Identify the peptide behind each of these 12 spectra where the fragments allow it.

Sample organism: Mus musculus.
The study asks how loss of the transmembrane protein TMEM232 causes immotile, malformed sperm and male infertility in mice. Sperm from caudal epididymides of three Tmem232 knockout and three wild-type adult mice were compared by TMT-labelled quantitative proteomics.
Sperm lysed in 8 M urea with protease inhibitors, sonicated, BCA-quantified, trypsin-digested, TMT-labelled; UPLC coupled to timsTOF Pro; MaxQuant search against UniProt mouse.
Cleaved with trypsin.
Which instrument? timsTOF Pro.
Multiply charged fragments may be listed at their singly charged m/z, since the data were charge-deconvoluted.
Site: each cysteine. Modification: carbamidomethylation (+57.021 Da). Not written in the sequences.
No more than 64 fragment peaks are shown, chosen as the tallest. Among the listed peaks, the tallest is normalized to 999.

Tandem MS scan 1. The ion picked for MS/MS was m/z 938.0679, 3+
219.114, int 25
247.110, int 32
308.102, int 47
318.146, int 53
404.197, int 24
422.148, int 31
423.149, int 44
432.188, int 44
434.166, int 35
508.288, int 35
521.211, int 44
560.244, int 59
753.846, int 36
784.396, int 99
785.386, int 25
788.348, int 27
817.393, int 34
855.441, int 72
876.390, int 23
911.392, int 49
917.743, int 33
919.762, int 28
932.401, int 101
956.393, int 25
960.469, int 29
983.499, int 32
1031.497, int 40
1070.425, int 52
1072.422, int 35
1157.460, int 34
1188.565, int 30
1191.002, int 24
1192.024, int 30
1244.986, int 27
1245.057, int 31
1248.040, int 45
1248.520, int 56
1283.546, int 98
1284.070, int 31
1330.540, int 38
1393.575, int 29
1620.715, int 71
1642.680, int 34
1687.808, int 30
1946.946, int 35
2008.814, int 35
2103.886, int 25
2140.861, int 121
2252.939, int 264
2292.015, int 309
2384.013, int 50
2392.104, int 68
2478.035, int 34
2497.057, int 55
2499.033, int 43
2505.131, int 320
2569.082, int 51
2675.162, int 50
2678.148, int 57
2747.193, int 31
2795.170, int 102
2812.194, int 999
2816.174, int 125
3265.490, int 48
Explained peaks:
219.11: a2
247.11: b2
318.15: b3
432.19: b4
560.24: b5
788.35: b7
932.40: precursor-NH3(3+)
960.47: y8
1070.43: y18(2+)
1188.57: y10
1191.00: y20(2+)
1248.04: y21(2+)
1283.55: y22(2+)
2252.94: y19
2478.04: y21-NH3
Peptide matches:
1. M[+15.9949]VANQLDNCMN[+0.9840]GQMVEHLMDSVMK | 0.70
2. M[+15.9949]VANQLDN[+0.9840]CMNGQMVEHLMDSVMK | 0.15
Same sequence; the site is what is uncertain.
Source protein: A-kinase anchor protein 3 (Akap3, O88987)

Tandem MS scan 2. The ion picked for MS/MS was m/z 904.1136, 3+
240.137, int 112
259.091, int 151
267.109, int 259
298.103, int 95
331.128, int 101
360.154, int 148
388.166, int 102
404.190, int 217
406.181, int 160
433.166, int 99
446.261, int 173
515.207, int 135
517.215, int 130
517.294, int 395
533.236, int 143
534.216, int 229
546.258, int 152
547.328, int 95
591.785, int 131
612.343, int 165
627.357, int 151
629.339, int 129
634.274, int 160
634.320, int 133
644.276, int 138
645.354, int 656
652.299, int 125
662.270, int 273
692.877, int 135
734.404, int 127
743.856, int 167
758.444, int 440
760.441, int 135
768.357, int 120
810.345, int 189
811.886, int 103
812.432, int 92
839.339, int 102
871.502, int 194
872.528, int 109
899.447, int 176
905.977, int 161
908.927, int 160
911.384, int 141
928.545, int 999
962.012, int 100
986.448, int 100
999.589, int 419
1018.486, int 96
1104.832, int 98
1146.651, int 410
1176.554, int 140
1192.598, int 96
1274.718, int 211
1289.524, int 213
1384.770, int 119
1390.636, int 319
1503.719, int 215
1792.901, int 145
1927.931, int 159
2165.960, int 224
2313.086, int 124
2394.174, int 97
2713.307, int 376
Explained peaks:
652.30: b12(2+)
743.86: b14-NH3(2+)
768.36: b7-NH3
1390.64: b13
1503.72: b14
2313.09: y21
Peptide matches:
1. GLQVVEHACSVTSLMLGETMPSITK with a sodium ion in place of a proton (+21.982 Da) (unlocalised) | 0.30

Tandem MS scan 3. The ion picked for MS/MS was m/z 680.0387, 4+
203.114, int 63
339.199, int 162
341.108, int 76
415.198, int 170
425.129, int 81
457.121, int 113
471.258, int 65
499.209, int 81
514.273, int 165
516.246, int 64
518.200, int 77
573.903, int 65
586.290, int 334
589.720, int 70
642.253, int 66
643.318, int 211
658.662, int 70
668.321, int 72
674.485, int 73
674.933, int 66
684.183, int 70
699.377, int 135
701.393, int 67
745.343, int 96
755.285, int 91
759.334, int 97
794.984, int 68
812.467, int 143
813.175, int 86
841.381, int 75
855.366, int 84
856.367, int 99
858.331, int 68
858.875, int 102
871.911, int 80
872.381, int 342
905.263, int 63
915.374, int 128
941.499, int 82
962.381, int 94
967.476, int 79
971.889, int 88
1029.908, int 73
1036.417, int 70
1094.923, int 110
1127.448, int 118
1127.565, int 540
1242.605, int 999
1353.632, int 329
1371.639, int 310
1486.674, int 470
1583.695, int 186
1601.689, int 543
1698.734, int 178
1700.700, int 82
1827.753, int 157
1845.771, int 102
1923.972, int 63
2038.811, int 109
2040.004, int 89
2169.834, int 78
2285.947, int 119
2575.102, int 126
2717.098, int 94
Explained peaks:
341.11: E[-18.0106]DN internal
415.20: b4-H2O
471.26: y7(2+)
514.27: b5-H2O
586.29: y4
643.32: b6
699.38: y5
812.47: y6
855.37: b8-NH3
858.88: y14(2+)
872.38: b8
941.50: y7
971.89: y16-NH3(2+)
1127.57: y9
1242.61: y10
1353.63: y11-H2O
1371.64: y11
1486.67: y12
1583.70: y13-H2O
1601.69: y13
1698.73: y14-H2O
1827.75: y15-H2O
1845.77: y15
Peptide matches:
1. SLTMVE[-18.0106]DNEDDDEDGEELLHHHR | 0.20
2. SLT[-18.0106]MVEDNEDDDEDGEELLHHHR | 0.20
3. S[-18.0106]LTMVEDNEDDDEDGEELLHHHR | 0.20
4. SLTMVED[-18.0106]NEDDDEDGEELLHHHR | 0.15
Same sequence; the site is what is uncertain.

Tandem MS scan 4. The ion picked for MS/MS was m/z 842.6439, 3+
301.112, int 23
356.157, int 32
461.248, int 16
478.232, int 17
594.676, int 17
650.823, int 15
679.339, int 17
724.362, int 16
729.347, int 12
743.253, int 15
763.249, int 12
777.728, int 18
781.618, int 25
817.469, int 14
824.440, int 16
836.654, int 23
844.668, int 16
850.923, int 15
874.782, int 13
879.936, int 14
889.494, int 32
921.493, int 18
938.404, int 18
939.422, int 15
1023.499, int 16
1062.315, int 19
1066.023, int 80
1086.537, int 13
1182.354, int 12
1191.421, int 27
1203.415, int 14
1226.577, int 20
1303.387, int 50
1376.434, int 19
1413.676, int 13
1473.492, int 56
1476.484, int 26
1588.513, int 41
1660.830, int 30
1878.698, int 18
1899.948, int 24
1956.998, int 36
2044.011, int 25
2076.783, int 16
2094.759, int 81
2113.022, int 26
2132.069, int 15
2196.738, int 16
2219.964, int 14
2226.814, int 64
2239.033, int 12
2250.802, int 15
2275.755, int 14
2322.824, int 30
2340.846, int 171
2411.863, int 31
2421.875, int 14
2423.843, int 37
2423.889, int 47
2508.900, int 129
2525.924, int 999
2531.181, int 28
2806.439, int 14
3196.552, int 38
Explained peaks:
301.11: b3
478.23: y4
836.65: precursor-H2O(3+)
938.40: y8
1303.39: b11
1473.49: b13
1588.51: b14
1878.70: y16
2076.78: y18-H2O
2094.76: y18
2250.80: b20
2322.82: y20-H2O
2340.85: y20
2411.86: y21
2525.92: precursor
Peptide matches:
1. NADMSEDMQQDAVDCATQAMEK with a calcium ion in place of two protons (+37.947 Da); the site is not settled | 0.40

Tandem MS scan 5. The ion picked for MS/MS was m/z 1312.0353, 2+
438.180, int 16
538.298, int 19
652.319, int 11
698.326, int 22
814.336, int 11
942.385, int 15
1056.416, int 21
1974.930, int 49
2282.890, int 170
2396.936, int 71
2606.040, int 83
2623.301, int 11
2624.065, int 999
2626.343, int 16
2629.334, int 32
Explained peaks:
438.18: y3
538.30: b5
652.32: y5
698.33: b6
1056.42: y8
Peptide matches:
1. NLNPVCGTDMNTYSN[+0.9840]ECTLCMK | 0.50

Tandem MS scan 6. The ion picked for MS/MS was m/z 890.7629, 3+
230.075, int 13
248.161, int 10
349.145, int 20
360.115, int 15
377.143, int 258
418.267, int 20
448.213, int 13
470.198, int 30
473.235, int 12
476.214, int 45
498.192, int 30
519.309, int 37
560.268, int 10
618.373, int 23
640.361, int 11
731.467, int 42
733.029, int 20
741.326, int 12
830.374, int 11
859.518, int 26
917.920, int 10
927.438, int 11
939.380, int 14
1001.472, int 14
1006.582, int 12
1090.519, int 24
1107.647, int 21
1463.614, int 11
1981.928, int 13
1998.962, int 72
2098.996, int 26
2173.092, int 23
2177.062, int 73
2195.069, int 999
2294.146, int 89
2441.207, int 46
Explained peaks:
230.08: b2
248.16: y2
349.15: a3
360.12: b3-NH3
377.14: b3
418.27: y4
476.21: b4
519.31: y5
618.37: y6
731.47: y7
859.52: y8
917.92: y17-NH3(2+)
1006.58: y9
1107.65: y10
1981.93: y18-NH3
1998.96: y18
2177.06: y20-H2O
2195.07: y20
2294.15: y21
2441.21: y22
Peptide matches:
1. NDFVPVFESSSNSMTFQIVTGLTK with a sodium ion in place of a proton (+21.982 Da) (unlocalised) | 0.90
Source protein: CUB and zona pellucida-like domain-containing protein 1 (Cuzd1, P70412)

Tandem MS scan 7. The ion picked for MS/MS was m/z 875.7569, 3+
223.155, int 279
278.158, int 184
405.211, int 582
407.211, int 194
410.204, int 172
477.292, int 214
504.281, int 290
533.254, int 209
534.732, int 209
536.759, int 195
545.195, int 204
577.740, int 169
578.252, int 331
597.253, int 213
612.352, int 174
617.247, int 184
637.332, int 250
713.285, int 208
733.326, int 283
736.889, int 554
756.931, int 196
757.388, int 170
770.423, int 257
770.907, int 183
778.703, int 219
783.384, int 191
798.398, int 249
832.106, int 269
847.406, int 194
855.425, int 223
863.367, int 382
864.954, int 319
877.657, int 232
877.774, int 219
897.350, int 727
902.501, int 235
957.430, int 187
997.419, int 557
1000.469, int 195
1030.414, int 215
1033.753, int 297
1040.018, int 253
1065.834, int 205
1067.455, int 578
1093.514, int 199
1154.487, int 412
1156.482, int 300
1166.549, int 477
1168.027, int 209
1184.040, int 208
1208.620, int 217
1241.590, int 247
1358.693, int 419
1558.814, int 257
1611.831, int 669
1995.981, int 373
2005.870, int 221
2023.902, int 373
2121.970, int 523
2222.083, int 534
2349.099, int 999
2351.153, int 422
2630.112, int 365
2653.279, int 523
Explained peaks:
405.21: b3
504.28: b4
864.95: b15(2+)
897.35: y7
1067.46: y9
1154.49: y10
1166.55: y20-NH3(2+)
1358.69: b11
1611.83: b14-H2O
2005.87: y17-NH3
2121.97: y18
2349.10: y20
Peptide matches:
1. YIQVVYLHNNNISAVGQN[+0.9840]DFCR | 0.80
2. YIQVVYLHNNNISAVGQ[+0.9840]NDFCR | 0.10
Same sequence; the site is what is uncertain.
Source protein: Decorin (Dcn, P28654)

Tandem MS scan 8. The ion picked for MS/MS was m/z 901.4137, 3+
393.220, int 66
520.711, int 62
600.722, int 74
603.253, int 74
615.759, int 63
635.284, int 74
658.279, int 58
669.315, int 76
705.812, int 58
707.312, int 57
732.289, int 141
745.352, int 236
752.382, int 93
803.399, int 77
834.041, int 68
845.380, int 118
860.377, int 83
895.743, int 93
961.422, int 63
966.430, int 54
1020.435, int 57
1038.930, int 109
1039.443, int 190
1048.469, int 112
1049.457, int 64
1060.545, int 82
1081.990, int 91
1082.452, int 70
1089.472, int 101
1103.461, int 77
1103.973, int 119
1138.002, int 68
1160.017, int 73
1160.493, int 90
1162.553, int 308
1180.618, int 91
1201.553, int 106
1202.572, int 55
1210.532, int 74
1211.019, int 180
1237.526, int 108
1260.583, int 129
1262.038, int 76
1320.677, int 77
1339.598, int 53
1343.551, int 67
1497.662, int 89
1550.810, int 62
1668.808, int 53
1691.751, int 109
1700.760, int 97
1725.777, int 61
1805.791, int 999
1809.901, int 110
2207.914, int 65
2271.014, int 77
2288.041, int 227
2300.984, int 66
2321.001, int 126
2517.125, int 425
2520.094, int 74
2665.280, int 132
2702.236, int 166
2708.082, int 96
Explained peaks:
520.71: b10(2+)
745.35: y6
860.38: y7
895.74: precursor-NH3(3+)
961.42: y8
1038.93: y19(2+)
1048.47: y9
1103.46: y20(2+)
1160.02: y21(2+)
1210.53: y22(2+)
1343.55: b13
2288.04: b22-H2O
2300.98: y21-H2O
2517.13: y23
2702.24: precursor
Peptide matches:
1. GKPTLESSSDAMTVVLSTDYANSYK and a potassium ion in place of a proton (+37.956 Da), position not fixed by the fragments | 0.40

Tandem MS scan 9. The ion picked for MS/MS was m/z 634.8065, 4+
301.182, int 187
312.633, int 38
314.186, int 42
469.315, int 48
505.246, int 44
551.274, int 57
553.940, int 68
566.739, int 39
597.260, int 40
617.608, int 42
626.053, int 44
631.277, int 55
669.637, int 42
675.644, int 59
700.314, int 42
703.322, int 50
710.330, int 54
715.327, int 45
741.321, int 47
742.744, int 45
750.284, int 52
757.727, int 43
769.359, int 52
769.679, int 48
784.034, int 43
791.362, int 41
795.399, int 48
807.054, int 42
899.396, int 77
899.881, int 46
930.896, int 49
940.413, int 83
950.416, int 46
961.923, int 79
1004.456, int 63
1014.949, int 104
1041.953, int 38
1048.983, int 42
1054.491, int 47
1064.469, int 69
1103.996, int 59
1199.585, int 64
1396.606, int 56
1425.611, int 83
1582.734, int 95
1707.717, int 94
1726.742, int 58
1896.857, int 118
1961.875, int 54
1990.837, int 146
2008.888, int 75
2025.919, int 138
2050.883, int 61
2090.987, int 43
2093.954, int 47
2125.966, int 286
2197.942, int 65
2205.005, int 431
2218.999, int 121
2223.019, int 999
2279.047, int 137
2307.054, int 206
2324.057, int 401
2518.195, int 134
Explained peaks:
675.64: y18(3+)
899.40: y16(2+)
940.41: y17-NH3(2+)
1396.61: y13
1896.86: y17
2125.97: y19
2205.01: y20-H2O
2219.00: b20-NH3
2223.02: y20
2307.05: y21-NH3
2324.06: y21
Peptide matches:
1. VLTPTQVMNRPSSISWDGLDPGK, carrying a calcium ion in place of two protons (+37.947 Da) at an undetermined site | 0.40

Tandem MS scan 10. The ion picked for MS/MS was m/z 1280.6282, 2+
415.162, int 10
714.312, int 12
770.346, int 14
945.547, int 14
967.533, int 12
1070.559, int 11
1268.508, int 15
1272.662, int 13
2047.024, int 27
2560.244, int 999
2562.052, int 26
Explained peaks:
415.16: b5
770.35: b10
1070.56: y12
2047.02: y24
2560.24: precursor
Peptide matches:
1. GNDGAVGAAGPP[+15.9949]GPTGPTGPPGFP[+15.9949]GAVGAK | 0.15
2. GNDGAVGAAGPP[+15.9949]GPTGPTGPP[+15.9949]GFPGAVGAK | 0.15
Same sequence; the site is what is uncertain.

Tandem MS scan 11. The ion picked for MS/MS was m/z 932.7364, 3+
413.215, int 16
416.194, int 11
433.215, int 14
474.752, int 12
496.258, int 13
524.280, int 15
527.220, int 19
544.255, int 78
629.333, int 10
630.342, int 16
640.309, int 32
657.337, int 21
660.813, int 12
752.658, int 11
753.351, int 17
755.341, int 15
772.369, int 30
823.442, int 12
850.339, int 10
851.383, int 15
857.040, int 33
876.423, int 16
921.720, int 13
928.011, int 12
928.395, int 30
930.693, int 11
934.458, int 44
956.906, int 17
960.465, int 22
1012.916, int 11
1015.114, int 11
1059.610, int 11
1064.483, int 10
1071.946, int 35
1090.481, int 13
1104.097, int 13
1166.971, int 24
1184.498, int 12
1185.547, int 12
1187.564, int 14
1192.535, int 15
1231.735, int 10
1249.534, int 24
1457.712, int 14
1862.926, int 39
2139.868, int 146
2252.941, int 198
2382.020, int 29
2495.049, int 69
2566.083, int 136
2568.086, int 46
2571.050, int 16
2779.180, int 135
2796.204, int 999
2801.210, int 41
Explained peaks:
413.22: VANQ internal
416.19: b4
527.22: b5-NH3
544.26: b5
640.31: b6-NH3
657.34: b6
755.34: b7-NH3
772.37: b7
960.47: y8
1012.92: y17(2+)
1166.97: b20(2+)
2139.87: y18
2252.94: y19
2495.05: y21
2566.08: y22
2796.20: precursor
Peptide matches:
1. MVANQLDNCMN[+0.9840]GQMVEHLMDSVMK | 0.55
2. MVANQLDNCMNGQ[+0.9840]MVEHLMDSVMK | 0.10
3. MVANQLDN[+0.9840]CMNGQMVEHLMDSVMK | 0.10
Same sequence; the site is what is uncertain.

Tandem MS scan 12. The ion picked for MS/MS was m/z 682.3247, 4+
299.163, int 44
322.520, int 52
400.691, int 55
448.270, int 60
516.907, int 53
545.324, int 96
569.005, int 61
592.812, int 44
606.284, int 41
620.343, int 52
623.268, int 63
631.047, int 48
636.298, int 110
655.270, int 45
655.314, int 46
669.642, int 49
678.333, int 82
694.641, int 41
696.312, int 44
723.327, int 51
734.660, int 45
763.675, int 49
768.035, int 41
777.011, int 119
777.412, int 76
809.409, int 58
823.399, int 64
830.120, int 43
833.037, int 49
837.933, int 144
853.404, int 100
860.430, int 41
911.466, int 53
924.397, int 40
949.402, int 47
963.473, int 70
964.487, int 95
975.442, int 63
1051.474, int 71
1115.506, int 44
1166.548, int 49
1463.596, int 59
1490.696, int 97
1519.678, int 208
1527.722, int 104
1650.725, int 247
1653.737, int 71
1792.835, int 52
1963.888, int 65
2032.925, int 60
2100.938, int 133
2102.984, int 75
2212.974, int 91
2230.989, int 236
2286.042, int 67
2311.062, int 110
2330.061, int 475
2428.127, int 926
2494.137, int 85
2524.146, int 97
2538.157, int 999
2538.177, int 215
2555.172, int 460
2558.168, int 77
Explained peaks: nothing assigned
Peptide matches: unidentified